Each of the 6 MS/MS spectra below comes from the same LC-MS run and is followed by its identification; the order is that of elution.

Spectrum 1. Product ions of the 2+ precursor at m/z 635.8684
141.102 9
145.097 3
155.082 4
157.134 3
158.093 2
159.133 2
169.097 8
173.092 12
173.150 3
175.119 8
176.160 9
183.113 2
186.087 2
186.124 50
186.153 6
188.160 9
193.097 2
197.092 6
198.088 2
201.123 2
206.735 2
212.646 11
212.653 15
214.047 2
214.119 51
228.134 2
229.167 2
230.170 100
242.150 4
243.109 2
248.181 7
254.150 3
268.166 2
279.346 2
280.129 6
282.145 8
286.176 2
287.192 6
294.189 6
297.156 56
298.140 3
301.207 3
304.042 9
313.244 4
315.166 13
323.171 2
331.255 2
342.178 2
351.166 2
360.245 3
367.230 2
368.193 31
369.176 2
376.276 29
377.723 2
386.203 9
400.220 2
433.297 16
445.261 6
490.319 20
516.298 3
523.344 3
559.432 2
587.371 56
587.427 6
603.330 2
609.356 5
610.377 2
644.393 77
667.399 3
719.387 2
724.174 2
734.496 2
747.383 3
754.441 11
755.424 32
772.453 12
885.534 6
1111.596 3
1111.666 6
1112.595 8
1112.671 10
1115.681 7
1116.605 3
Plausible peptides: {"NVTAIQGPGGK(+229.16)": 0.99}
Protein match: Isocitrate dehydrogenase [NAD] subunit alpha, mitochondrial (Idh3a, Q9D6R2)
Location: 67-77
Taxon: Mus musculus
Observed mass: 1269.722 Da
Stretches of unproven order: N1-V2
Matched peaks:
230.17 → cleaved tag
644.39 → y5
587.37 → y4
297.16 → b3-H2O
214.12 → b2
186.12 → a2
755.42 → y6-NH3
368.19 → b4-H2O
376.28 → y1
490.32 → y3
433.30 → y2
315.17 → b3
772.45 → y6
173.09 → internal TA
386.20 → b4
197.09 → b2-NH3
885.53 → y7
155.08 → internal GP
242.15 → internal IQ
145.10 → internal TA-CO
298.14 → b3-NH3
369.18 → b4-NH3
186.09 → internal QG
286.18 → internal TAI
158.09 → internal QG-CO
183.11 → internal VT-H2O
268.17 → internal TAI-H2O
201.12 → internal VT

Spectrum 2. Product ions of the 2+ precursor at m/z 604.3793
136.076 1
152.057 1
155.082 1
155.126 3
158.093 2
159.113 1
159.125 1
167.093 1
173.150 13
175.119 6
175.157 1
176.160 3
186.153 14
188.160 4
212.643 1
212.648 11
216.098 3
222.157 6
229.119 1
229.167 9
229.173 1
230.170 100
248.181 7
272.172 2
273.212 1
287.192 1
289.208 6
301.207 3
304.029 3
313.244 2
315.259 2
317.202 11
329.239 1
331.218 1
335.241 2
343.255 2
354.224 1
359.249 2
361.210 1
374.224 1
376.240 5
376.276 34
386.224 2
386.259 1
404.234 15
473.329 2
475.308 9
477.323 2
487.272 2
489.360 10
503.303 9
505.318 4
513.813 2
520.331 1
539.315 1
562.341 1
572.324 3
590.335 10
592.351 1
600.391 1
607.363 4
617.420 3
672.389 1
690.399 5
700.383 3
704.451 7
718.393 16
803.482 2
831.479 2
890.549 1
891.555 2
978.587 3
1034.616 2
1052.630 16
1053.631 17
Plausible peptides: {"(+229.16)-SSVSQIK(+229.16) as its M+1 isotope": 0.99}
Observed mass: 1206.744 Da (M+1 peak)
Stretches of unproven order: none
Matched peaks:
230.17 → cleaved tag
376.28 → y1
718.39 → b5
404.23 → b2
317.20 → b1
590.34 → b4
489.36 → y2
475.31 → a3
503.30 → b3
704.45 → y4
289.21 → a1
690.40 → a5
376.24 → a2
572.32 → b4-H2O
700.38 → b5-H2O
617.42 → y3
386.22 → b2-H2O
891.56 → y6 isotope
359.25 → y1-NH3
831.48 → b6
803.48 → a6
600.39 → y3-NH3
562.34 → a4
890.55 → y6

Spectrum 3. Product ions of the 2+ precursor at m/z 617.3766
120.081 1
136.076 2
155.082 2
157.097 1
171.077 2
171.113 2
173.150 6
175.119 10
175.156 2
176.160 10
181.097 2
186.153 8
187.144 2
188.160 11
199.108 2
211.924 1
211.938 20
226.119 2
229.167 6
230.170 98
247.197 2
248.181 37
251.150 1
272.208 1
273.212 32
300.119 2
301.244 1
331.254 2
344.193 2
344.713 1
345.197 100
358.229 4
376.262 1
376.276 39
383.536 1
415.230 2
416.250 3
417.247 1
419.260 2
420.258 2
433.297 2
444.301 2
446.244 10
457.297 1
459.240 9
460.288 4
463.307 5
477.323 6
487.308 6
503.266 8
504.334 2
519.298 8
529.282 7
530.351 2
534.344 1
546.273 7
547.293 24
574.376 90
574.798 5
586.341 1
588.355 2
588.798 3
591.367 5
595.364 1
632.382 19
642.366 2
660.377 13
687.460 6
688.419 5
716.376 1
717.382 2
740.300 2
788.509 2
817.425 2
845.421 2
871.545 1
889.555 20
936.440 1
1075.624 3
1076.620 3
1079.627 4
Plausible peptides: {"(+229.16)-N(+0.98)TTIPTK(+229.16)": 0.99}
Observed mass: 1232.739 Da
Stretches of unproven order: none
Matched peaks:
345.20 → b1
230.17 → cleaved tag
574.38 → y3
376.28 → y1
547.29 → b3
889.56 → y6
632.38 → a4
660.38 → b4
446.24 → b2
519.30 → a3
529.28 → b3-H2O
477.32 → y2
687.46 → y4
788.51 → y5
642.37 → b4-H2O
199.11 → internal PT
171.11 → internal PT-CO
181.10 → internal PT-H2O
871.55 → y6-H2O

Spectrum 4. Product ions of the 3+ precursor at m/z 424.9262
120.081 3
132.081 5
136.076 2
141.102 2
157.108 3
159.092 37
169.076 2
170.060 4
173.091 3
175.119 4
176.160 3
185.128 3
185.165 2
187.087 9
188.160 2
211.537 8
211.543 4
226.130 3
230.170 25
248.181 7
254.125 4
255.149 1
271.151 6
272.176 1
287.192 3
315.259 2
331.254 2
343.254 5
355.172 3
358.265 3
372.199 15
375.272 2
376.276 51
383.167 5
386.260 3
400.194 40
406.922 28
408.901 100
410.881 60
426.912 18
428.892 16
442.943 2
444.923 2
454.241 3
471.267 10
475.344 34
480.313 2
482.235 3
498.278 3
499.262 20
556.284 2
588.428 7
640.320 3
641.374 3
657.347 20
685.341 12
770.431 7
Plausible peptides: {"RNEVWLVK(+229.16)": 0.99}
Protein match: Heme-binding protein 1 (Hebp1, Q9R257)
Location: 182-189
Taxon: Mus musculus
Observed mass: 1271.757 Da
Stretches of unproven order: R1-N2
Matched peaks:
376.28 → y1
400.19 → b3
159.09 → Imm-W
475.34 → y2
230.17 → cleaved tag
657.35 → a5
499.26 → b4
372.20 → a3
685.34 → b5
471.27 → a4
588.43 → y3
271.15 → b2
383.17 → b3-NH3
254.13 → b2-NH3
358.27 → y1-H2O
482.24 → b4-NH3

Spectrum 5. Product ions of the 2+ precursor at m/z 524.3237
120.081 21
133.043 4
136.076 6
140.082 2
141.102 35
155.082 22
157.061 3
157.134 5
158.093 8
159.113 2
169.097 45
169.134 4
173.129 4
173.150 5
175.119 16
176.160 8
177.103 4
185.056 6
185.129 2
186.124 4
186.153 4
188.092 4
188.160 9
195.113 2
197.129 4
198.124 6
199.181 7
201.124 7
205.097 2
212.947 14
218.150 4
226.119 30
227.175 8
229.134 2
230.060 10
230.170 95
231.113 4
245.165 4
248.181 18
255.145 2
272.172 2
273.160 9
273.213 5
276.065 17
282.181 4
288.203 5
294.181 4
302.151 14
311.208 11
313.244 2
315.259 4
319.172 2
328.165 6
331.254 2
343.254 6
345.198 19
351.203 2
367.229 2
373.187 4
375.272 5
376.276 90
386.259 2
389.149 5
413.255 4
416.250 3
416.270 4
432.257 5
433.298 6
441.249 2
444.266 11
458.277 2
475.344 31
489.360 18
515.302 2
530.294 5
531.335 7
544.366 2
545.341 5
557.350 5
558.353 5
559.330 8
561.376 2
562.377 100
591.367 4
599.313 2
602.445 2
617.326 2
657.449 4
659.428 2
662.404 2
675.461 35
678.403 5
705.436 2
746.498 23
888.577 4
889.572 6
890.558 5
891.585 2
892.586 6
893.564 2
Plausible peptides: {"FGPALSVK(+229.16)": 0.99}
Observed mass: 1046.633 Da
Stretches of unproven order: F1-G2
Matched peaks:
562.38 → y3
230.17 → cleaved tag
376.28 → y1
675.46 → y4
475.34 → y2
226.12 → internal GPA
746.50 → y5
120.08 → Imm-F
302.15 → b3
373.19 → b4
282.18 → internal PAL
657.45 → y4-H2O
177.10 → a2
205.10 → b2
544.37 → y3-H2O

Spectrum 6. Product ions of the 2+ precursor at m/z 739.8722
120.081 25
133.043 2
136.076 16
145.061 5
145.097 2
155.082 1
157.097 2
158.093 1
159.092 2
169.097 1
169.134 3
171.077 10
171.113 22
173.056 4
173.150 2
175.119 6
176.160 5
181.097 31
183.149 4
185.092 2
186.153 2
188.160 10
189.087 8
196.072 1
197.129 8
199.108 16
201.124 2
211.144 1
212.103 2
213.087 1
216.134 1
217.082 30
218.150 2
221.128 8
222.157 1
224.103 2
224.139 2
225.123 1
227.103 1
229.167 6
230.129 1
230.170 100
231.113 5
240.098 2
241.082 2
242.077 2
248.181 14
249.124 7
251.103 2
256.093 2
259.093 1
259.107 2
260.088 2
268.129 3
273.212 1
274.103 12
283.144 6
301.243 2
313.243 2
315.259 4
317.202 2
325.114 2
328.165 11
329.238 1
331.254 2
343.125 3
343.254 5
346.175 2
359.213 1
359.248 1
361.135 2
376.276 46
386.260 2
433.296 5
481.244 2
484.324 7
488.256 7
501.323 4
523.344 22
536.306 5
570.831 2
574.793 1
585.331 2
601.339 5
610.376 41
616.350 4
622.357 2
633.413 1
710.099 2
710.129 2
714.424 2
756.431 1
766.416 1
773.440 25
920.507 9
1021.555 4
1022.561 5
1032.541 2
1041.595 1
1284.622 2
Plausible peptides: {"TDGSPTFYSFK(+229.16)": 0.99}
Protein match: Kininogen-1 (Kng1, O08677)
Location: 65-75
Taxon: Mus musculus
Observed mass: 1477.730 Da
Stretches of unproven order: T1-D2
Matched peaks:
230.17 → cleaved tag
376.28 → y1
610.38 → y3
217.08 → b2
120.08 → Imm-F
773.44 → y4
523.34 → y2
136.08 → Imm-Y
274.10 → b3
328.17 → internal PTF-H2O
920.51 → y5
189.09 → a2
1022.56 → y6 isotope
1021.56 → y6
343.13 → b4-H2O
346.18 → internal PTF
260.09 → internal DGS
361.14 → b4
256.09 → b3-H2O
242.08 → internal DGS-H2O
359.25 → y1-NH3

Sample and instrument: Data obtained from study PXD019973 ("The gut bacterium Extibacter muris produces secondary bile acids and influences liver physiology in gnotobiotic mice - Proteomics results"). Taxonomy: Mus musculus. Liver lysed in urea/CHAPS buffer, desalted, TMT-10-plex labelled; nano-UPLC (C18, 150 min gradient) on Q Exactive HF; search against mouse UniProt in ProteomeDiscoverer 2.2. Experimental condition: material: liver. Proteins were subjected to digestion with trypsin. Recorded on Q Exactive HF.